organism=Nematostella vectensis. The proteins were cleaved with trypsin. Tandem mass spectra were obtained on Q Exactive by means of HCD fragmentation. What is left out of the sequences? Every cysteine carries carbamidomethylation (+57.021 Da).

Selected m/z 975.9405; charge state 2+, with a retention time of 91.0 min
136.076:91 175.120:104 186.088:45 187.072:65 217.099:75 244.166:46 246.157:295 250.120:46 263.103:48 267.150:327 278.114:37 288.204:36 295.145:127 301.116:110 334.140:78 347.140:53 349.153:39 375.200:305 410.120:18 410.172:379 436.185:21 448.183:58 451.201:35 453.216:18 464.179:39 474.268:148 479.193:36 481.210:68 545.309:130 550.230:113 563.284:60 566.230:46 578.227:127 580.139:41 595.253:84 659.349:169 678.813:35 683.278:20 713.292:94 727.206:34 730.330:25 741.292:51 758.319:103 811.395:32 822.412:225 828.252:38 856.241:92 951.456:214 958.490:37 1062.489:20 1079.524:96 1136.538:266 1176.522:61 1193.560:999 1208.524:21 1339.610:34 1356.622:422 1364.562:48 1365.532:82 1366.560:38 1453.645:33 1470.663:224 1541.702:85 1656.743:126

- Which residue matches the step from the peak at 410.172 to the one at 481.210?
  gap=71.038; residue=alanine (A); residue mass=71.037

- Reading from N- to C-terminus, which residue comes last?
  Arginine, i.e. R.

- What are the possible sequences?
  1. FFDANYGGQEYNAVEAR [0.99]

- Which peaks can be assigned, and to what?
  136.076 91 immonium Y
175.120 104 y1
186.088 45 int AN
187.072 65 int DA
217.099 75 ?
244.166 46 ?
246.157 295 y2
250.120 46 int NY-CO
263.103 48 int FD
267.150 327 a2
278.114 37 int NY
288.204 36 ?
295.145 127 b2
301.116 110 int DAN
334.140 78 int FDA
347.140 53 ?
349.153 39 int ANY
375.200 305 y3
410.120 18 ?
410.172 379 b3
436.185 21 ?
448.183 58 int FDAN
451.201 35 ?
453.216 18 a4
464.179 39 int DANY
474.268 148 y4
479.193 36 ?
481.210 68 b4
545.309 130 y5
550.230 113 ?
563.284 60 ?
566.230 46 ?
578.227 127 b5-NH3
580.139 41 ?
595.253 84 b5
659.349 169 y6
678.813 35 y12++
683.278 20 ?
713.292 94 ?
727.206 34 ?
730.330 25 ?
741.292 51 b6-NH3
758.319 103 b6
811.395 32 ?
822.412 225 y7
828.252 38 ?
856.241 92 ?
951.456 214 y8
958.490 37 ?
1062.489 20 y9-NH3
1079.524 96 y9
1136.538 266 y10
1176.522 61 y11-NH3
1193.560 999 y11
1208.524 21 ?
1339.610 34 ?
1356.622 422 y12
1364.562 48 ?
1365.532 82 ?
1366.560 38 ?
1453.645 33 y13-NH3
1470.663 224 y13
1541.702 85 y14
1656.743 126 y15

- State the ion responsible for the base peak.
  Peak at m/z 1193.560, assigned y11: the last 11 residues (GGQEYNAVEAR), charge 1+.

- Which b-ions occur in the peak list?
  b2, b3, b4, b5 and b6.

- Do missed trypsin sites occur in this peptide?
  None were missed.